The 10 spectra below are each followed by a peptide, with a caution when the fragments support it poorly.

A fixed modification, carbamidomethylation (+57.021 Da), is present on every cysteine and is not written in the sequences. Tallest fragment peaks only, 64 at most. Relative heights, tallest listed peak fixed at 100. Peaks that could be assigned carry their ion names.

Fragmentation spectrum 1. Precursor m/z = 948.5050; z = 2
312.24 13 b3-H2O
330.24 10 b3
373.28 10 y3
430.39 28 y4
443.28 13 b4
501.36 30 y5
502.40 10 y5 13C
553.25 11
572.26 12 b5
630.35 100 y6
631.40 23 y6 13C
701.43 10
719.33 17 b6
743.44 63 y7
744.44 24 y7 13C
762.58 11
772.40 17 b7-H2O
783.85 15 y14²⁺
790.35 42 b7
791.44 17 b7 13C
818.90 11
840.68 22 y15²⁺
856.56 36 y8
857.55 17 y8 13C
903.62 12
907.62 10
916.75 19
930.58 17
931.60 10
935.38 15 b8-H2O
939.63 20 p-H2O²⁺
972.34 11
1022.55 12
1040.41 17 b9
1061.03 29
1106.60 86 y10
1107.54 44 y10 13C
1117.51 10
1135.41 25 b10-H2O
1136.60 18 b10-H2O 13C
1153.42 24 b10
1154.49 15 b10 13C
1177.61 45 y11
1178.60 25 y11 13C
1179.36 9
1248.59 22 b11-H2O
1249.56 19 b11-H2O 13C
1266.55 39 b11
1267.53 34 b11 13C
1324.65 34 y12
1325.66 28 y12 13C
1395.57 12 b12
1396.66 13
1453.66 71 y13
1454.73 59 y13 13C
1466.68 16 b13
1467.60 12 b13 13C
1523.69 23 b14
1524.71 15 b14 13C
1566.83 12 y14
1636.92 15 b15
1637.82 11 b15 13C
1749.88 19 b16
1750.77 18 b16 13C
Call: DTLIEM[Oxidation]AYSLIEAGLIK (very strong, 99%)
Mass error: -0.4 ppm
Explained intensity: 87%
Bond coverage: 14 of 16
Observed mass: 1894.995 Da

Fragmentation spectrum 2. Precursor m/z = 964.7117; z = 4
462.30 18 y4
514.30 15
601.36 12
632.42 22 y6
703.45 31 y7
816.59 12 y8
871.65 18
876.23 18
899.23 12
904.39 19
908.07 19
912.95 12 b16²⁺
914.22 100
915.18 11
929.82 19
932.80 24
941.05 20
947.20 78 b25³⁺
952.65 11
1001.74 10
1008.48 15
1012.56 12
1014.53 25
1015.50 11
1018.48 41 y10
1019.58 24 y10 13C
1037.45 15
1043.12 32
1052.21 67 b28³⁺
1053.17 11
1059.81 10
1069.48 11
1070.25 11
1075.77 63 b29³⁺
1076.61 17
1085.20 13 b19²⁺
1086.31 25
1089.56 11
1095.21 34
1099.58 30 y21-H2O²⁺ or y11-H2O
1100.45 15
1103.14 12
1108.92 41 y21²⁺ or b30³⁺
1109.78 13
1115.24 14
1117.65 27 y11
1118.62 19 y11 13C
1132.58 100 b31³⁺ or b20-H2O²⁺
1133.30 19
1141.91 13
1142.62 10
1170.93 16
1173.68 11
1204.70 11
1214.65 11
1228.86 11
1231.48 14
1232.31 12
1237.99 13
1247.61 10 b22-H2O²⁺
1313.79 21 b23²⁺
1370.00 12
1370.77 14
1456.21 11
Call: MDETMTEHEHLGQTAILCAIDDNIVAMLAVADTVK (strong, 90%)
Mass error: -0.6 ppm
Explained intensity: 44%
Bond coverage: 9 of 34
Observed mass: 3854.818 Da

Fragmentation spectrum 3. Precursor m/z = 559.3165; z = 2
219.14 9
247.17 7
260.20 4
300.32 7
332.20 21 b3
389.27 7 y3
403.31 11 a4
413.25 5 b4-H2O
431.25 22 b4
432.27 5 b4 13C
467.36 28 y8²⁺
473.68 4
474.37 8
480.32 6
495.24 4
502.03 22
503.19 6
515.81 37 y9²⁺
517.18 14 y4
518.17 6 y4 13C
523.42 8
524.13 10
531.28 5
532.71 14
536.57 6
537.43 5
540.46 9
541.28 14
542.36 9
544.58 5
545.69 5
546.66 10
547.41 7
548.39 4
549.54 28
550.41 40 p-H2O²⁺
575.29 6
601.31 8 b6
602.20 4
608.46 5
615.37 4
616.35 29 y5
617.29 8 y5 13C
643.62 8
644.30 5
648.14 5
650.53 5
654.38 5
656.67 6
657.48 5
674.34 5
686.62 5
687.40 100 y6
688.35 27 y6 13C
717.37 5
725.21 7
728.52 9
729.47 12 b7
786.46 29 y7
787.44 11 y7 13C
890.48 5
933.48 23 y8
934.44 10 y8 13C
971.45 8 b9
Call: SPFVAVQLEK (very strong, 99%)
Mass error: +0.5 ppm
Explained intensity: 60%
Bond coverage: 8 of 9
Species: Magallana gigas
Observed mass: 1116.618 Da

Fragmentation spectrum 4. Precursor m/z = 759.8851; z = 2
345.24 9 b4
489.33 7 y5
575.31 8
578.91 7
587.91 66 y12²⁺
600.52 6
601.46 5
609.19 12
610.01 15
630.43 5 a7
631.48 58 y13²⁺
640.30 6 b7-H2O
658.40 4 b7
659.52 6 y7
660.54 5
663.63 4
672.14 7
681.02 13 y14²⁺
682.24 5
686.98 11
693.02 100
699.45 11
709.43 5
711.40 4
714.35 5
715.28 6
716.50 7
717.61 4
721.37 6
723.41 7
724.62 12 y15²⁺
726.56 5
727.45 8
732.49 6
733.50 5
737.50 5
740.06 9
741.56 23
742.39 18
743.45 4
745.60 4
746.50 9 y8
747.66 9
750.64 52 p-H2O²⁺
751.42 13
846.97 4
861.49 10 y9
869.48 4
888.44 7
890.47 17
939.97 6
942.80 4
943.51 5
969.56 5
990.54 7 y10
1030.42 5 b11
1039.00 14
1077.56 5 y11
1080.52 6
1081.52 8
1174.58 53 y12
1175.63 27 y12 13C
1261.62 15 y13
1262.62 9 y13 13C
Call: ASVSPSEDSGLGATIK (very strong, 99%)
Mass error: -1.1 ppm
Explained intensity: 47%
Bond coverage: 10 of 15
Species: Magallana gigas
Observed mass: 1517.756 Da

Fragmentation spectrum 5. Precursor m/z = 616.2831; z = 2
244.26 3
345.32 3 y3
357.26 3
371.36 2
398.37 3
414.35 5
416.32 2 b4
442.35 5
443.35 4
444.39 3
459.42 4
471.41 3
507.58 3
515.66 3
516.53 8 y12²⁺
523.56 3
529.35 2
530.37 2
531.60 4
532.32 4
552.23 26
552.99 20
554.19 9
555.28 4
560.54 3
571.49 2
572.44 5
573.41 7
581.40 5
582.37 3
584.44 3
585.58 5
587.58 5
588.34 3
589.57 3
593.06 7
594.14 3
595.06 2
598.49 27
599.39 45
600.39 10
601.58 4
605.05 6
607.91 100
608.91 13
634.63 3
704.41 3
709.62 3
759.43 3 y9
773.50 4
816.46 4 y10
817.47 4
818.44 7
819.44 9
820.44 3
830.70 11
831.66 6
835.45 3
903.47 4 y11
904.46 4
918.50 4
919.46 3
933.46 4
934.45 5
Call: AEQSGGGGEGGGLR (strong, 90%)
Mass error: -5.9 ppm
Explained intensity: 5%
Bond coverage: 5 of 13
Observed mass: 1230.552 Da

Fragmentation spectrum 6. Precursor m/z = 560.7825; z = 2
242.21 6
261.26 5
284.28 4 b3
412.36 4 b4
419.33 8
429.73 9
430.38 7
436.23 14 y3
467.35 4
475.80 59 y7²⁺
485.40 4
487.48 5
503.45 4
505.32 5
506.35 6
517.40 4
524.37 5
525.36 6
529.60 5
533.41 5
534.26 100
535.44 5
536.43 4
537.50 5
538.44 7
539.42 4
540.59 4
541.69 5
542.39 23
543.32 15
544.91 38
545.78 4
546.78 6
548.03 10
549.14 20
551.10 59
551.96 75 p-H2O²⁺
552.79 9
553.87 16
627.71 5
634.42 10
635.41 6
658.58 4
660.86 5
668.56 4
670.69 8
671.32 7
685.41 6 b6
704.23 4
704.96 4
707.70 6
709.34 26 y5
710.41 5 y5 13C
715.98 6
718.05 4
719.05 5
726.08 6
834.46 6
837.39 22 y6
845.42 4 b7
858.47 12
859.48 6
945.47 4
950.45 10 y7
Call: AVIQCLCTR (very strong, 99%)
Mass error: -2.2 ppm
Explained intensity: 30%
Bond coverage: 5 of 8
Species: Magallana gigas
Observed mass: 1119.550 Da

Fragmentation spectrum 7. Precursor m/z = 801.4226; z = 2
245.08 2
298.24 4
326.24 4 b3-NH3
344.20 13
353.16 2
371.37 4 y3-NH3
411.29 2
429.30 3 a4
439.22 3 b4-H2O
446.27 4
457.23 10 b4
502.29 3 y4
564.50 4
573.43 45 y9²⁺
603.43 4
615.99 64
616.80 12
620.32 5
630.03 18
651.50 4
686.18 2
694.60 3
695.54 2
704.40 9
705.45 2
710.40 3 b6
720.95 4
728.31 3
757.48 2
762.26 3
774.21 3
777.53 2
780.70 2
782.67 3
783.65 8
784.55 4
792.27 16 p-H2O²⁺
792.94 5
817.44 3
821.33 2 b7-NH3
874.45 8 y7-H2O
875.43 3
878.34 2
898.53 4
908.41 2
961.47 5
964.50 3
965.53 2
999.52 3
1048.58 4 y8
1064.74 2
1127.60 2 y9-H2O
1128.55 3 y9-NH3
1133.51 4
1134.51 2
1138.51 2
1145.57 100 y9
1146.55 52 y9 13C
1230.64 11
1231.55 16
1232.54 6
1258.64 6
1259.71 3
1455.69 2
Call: ENVNPRKDFNQLK (weak, 50%); or ENVNRPKDFNQLK (very weak, 20%); or anything else (very weak, 30%)
Observed mass: 1600.831 Da

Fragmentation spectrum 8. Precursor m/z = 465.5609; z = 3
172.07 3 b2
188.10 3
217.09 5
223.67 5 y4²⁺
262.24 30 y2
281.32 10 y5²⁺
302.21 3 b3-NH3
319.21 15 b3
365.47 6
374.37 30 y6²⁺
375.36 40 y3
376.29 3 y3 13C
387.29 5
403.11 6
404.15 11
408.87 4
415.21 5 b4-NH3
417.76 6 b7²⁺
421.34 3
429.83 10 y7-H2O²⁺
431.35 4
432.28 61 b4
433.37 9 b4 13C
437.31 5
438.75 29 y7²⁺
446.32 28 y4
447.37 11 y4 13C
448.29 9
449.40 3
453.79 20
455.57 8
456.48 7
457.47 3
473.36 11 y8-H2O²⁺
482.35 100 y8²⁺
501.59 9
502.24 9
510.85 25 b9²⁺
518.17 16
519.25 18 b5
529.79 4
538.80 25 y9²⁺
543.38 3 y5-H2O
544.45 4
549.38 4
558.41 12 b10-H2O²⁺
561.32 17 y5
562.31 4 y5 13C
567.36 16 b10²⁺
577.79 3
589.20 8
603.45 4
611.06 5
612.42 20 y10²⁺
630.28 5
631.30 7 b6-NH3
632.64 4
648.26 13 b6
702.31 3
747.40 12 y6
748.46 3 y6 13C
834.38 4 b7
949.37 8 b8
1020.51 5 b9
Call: GNFLSEWDALSR (very strong, 99%)
Mass error: -1.3 ppm
Explained intensity: 77%
Bond coverage: 9 of 11
Species: Magallana gigas
Observed mass: 1393.661 Da

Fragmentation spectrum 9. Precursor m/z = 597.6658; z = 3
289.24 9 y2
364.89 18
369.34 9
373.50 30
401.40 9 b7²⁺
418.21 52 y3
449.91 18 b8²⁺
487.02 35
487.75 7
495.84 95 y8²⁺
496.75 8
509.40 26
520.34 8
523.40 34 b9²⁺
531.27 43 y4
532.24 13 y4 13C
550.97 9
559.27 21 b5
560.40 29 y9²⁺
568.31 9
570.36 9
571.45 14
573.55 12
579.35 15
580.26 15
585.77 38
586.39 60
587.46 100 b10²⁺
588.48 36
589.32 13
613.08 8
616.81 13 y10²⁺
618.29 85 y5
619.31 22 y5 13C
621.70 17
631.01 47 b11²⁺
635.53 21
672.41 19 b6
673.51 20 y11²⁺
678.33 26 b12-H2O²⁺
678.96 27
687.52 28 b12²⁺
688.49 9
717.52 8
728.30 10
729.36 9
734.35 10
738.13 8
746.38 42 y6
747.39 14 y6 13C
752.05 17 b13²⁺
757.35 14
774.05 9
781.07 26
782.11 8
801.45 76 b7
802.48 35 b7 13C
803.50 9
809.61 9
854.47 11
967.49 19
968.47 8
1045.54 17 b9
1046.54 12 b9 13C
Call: KGIFILEPFQSLENR (very strong, 99%)
Mass error: +1.6 ppm
Explained intensity: 59%
Bond coverage: 10 of 14
Observed mass: 1789.976 Da

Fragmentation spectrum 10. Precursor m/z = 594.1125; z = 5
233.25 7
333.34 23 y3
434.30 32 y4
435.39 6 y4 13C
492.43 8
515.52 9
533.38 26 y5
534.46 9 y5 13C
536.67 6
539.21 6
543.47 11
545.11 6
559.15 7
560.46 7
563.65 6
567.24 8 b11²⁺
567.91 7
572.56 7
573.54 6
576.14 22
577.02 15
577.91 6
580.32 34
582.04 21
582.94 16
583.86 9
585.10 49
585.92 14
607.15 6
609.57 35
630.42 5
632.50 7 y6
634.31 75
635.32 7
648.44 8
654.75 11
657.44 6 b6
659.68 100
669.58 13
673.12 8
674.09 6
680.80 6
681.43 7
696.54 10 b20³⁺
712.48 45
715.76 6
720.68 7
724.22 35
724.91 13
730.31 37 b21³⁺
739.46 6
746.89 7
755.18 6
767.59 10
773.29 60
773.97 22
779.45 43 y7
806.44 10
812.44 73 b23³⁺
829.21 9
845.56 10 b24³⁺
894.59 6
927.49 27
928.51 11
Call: VENADKPGHAIVDVAQKENATFVVTGTR (strong, 90%)
Mass error: +0.1 ppm
Explained intensity: 26%
Bond coverage: 8 of 27
Observed mass: 2965.526 Da

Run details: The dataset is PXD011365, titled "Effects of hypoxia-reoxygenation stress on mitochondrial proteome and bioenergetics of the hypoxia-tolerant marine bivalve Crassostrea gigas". This sample is of Magallana gigas origin. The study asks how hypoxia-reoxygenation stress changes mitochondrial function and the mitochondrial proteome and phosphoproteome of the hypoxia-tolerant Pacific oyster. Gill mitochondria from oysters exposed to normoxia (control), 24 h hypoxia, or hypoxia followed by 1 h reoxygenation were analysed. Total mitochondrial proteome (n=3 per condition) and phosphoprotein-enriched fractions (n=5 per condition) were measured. The digestion used trypsin. Fragment tolerance: 0.5 m/z.